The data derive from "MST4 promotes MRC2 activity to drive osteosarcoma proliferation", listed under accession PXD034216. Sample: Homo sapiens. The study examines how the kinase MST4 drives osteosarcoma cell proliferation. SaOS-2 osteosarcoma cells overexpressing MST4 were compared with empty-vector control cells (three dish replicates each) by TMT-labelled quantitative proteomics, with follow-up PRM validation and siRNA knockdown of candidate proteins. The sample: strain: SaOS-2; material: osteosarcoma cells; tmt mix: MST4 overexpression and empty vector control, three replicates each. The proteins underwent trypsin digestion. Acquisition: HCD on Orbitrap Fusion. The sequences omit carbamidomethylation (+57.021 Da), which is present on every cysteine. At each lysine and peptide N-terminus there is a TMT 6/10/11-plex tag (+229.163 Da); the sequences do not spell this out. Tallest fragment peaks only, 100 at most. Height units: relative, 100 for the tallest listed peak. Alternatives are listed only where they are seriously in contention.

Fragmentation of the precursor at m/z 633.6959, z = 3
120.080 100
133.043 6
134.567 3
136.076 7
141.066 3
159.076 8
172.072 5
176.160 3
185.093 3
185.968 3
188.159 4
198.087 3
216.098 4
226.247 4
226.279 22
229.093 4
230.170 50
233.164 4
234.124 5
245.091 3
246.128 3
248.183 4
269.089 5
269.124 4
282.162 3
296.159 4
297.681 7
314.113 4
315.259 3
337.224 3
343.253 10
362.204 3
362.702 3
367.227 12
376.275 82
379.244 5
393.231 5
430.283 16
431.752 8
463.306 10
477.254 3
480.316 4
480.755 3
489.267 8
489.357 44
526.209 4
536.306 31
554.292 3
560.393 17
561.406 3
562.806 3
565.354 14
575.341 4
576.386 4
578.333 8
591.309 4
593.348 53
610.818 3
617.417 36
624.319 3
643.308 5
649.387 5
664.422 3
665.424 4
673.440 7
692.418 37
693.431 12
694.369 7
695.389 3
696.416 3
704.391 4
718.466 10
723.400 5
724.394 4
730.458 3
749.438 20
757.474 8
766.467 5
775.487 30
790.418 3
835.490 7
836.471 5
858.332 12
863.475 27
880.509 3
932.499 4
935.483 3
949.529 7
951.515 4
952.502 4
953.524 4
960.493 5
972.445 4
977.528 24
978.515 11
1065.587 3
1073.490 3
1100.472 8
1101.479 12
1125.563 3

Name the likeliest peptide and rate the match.
LSYVGNNFGTGALK
Conf.: 0.99

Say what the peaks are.
120.080 = immonium F, 136.076 = immonium Y, 141.066 = GT-H2O internal, 159.076 = GT internal, 172.072 = GN internal, 198.087 = GTG-H2O internal, 216.098 = GTG internal, 229.093 = NN internal, 230.170 = cleaved tag, 315.259 = a1, 343.253 = b1, 376.275 = y1, 379.244 = y6-H2O²⁺, 430.283 = b2, 489.357 = y2, 560.393 = y3, 565.354 = a3, 575.341 = b3-H2O, 593.348 = b3, 617.417 = y4, 664.422 = a4, 692.418 = b4, 718.466 = y5, 749.438 = b5, 757.474 = y6-H2O, 775.487 = y6, 835.490 = a6, 863.475 = b6, 949.529 = a7, 960.493 = b7-NH3, 977.528 = b7